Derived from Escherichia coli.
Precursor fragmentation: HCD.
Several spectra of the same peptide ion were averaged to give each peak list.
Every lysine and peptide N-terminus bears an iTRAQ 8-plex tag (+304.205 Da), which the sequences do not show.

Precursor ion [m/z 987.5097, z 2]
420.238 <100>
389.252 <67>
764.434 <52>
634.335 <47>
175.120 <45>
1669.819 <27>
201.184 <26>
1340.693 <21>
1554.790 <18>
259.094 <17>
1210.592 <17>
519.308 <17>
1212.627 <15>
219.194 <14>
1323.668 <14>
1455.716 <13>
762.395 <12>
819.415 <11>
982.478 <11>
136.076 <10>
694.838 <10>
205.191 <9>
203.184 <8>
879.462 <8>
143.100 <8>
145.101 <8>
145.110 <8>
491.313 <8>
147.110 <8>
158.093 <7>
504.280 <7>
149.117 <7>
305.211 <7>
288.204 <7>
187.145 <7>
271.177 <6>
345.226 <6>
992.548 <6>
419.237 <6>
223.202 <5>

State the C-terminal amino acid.
That is arginine (R).

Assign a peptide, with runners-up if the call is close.
DVDQGYLDFLDTLR
Match confidence: very strong

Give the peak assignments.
{"420.238": "b1", "389.252": "y3", "764.434": "y6", "634.335": "b3", "175.120": "y1", "1669.819": "b12-NH3", "1340.693": "y11", "1554.790": "y13", "1210.592": "b8", "519.308": "b2", "1212.627": "y10", "1323.668": "y11-NH3", "1455.716": "y12", "762.395": "b4", "819.415": "b5", "982.478": "b6", "136.076": "immonium Y", "879.462": "y7", "491.313": "a2", "158.093": "y1-NH3", "504.280": "y4", "305.211": "intact tag", "288.204": "y2", "271.177": "y2-NH3", "992.548": "y8"}

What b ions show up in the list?
b1, b2, b3, b4, b5, b6 and b8.

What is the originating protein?
Amidophosphoribosyltransferase (purF, P0AG16), residues 470 to 483.

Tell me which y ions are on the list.
y1, y2, y3, y4, y6, y7, y8, y10, y11, y12 and y13.